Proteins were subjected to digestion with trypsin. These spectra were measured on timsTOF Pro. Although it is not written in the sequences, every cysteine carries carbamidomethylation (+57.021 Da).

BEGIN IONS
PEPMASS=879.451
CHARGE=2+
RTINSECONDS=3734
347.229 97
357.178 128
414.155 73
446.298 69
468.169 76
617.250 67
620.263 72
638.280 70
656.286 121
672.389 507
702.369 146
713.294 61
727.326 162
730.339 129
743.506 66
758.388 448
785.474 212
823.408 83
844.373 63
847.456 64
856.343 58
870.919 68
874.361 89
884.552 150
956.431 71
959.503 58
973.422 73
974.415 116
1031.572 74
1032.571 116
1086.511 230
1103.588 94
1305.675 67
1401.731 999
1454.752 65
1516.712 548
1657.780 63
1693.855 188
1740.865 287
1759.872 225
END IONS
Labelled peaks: 347.229 is y(3) +ISK, 446.298 is y(4) +V, 672.389 is y(6) +PE, 785.474 is y(7) +L, 884.552 is y(8) +V, 1031.572 is y(9) +M[Oxidation], 1401.731 is y(13), 758.388 is y(14)(2+) +N, 357.178 is b(3) +LEN, 656.286 is b(6) +PSD, 727.326 is b(7) +A, 874.361 is b(8) +M[Oxidation], 973.422 is b(9) +V, 1086.511 is b(10) +L, 638.280 is b(6)-H2O, 856.343 is b(8)-H2O, 847.456 is precursor-CH4SO(2+)
Peptide matches:
  LENPSDAM[Oxidation]VLPEVISK (0.99)
Matched intensity: 56% | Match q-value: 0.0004